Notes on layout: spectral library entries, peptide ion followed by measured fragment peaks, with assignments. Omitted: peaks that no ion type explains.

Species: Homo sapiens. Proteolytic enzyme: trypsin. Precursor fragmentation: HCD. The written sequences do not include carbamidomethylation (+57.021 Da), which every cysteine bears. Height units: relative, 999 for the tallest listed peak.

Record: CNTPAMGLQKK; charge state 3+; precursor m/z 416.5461
87.055 149 immonium N
101.071 321 immonium Q
104.053 999 immonium M
129.102 618 y1-H2O
130.086 209 y1-NH3
133.043 530 a1
141.102 117 internal PA-CO
143.118 248 internal GL-CO
147.112 326 y1
169.097 204 internal PA
171.112 164 internal GL
188.103 141 internal NT-CO
216.097 128 internal NT
257.160 93 internal QK
258.054 154 b2-NH3
270.144 93 internal TPA
275.080 362 b2
275.207 280 y2
287.189 126 y5^2
299.170 114 internal GLQ
352.709 110 y6^2
376.127 488 b3
385.254 149 y3-H2O
386.238 145 y3-NH3
403.264 107 y3
436.754 337 y8^2
516.348 107 y4
526.207 153 b5-H2O
544.218 170 b5
573.370 654 y5
704.409 341 y6
775.448 140 y7
Confidence in the match: very strong, 99%